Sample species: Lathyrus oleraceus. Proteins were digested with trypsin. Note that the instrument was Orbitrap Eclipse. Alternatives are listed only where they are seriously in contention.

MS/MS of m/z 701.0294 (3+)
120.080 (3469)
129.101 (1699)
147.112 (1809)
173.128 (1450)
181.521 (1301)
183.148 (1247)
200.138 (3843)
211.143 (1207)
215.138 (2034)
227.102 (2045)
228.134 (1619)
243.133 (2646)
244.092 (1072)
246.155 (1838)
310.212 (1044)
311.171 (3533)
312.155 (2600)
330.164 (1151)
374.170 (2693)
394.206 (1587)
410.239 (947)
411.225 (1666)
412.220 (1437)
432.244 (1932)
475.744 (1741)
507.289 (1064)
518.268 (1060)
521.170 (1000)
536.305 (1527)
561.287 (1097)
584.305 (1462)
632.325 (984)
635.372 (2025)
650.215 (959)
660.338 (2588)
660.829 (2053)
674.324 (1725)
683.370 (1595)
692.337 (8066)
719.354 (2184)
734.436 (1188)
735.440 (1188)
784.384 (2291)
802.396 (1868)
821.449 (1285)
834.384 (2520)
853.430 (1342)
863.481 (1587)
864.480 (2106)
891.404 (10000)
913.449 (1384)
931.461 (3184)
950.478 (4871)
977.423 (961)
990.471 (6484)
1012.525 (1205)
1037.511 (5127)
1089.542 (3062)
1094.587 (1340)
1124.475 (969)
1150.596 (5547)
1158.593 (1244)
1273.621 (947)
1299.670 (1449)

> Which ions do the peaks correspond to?
- 147.112: y_1 +K
- 432.244: y_4 +GVE
- 561.287: y_5 +E
- 632.325: y_6 +A
- 719.354: y_7 +S
- 834.384: y_8 +D
- 891.404: y_9 +G
- 990.471: y_10 +V
- 1089.542: y_11 +V
- 1299.670: y_13 +PL
- 243.133: b_2 +IE
- 330.164: b_3 +S
- 802.396: b_7
- 1012.525: b_9 +PL
- 129.101: y_1-H2O
- 312.155: b_3-H2O
- 411.225: b_4-H2O
- 784.384: b_7-H2O
- 215.138: a_2
- 310.212: PLV internal
- 374.170: PEF internal
- 584.305: PEFPL internal
- 683.370: PEFPLV internal
- 120.080: imm(F)

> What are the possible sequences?
IESVPEFPLVVGDSAEGVEK [99%]